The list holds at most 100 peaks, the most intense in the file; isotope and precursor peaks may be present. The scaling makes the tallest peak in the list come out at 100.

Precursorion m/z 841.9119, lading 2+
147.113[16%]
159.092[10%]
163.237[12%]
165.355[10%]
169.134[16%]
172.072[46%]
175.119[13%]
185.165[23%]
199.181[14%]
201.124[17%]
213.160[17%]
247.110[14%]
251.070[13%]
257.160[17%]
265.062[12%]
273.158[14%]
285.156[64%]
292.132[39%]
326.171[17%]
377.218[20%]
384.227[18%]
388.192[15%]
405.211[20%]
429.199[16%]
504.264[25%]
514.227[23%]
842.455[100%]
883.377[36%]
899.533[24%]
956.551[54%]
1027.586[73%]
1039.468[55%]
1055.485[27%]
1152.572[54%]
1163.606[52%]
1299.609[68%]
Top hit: GNIVM(+15.99)LGVDDLDMFK
ID confidence: 99%
Mods: oxidation on M5 | Monoisotopic mass: 1681.8055 Da | Precursor mass error: +2.2 ppm | Intensity explained: 42% | Cleavages seen: 7 of 14 | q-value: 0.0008 | Measured neutral mass: 1681.809 Da | Residues whose order the peaks leave open: G1-N2, G7-V8, D9-F14
Identified fragments: y1 +K = 147.113; y7 = 883.377; y9 +GV = 1039.468; y10 +L = 1152.572; y11 +M(+15.99) = 1299.609; b2 +GN = 172.072; b3 +I = 285.156; b4 +V = 384.227; b5-NH3 = 514.227; a3 = 257.160; int(IV-CO) = 185.165; int(IV) = 213.160; int(VM(+15.99)) = 247.110

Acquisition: The sample material stems from Arabidopsis thaliana. Peptides were produced with trypsin as the protease.